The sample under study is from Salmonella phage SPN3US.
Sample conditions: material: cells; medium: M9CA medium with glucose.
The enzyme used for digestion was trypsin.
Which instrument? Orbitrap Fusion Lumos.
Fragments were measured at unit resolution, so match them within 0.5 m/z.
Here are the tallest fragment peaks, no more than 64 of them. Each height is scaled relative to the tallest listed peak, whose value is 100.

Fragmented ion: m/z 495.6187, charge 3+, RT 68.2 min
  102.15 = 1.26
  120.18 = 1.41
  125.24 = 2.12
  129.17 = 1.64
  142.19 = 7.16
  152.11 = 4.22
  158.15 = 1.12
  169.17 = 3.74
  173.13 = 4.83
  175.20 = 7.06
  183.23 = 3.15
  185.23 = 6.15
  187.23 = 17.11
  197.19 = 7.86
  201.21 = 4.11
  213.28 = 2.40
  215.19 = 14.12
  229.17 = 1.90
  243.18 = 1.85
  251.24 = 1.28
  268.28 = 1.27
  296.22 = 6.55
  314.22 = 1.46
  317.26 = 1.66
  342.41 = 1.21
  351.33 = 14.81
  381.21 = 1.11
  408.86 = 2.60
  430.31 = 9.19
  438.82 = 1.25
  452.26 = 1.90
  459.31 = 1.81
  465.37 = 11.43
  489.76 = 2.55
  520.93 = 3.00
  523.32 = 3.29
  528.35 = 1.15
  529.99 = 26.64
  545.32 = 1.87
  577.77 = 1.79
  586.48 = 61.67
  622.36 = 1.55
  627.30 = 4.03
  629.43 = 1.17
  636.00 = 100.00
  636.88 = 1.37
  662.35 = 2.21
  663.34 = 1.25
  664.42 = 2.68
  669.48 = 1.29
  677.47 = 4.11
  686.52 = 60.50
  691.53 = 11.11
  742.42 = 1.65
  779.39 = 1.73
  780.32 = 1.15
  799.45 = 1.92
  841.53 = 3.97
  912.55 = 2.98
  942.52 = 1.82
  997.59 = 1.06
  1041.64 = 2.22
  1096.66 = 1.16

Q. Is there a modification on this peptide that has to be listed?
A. Modifications to report: none.

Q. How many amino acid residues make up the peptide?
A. Residue count: 13.

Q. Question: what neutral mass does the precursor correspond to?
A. 1483.834 Da; that is (m/z − 1.00728) times 3.

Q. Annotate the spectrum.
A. y1 = 175.20, a2 = 187.23, b2-H2O = 197.19, b2 = 215.19, b3-H2O = 296.22, y6^2 = 351.33, y7^2 = 408.86, y4 = 430.31, y8^2 = 465.37, precursor-H2O^3 = 489.76, y9-H2O^2 = 520.93, y9^2 = 529.99, y10^2 = 586.48, y11^2 = 636.00, y12-H2O^2 = 677.47, y12^2 = 686.52, y9-NH3 = 1041.64

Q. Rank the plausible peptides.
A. {"LTVIELDRDLAAR": 0.99}

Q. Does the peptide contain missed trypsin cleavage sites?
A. 1, after R8.

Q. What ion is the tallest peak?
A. The signal at m/z 636.00 is annotated y11^2: the last 11 residues (VIELDRDLAAR), charge 2+.

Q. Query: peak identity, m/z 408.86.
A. At m/z 408.86 the ion is y7^2, which denotes the last 7 residues (DRDLAAR), charge 2+.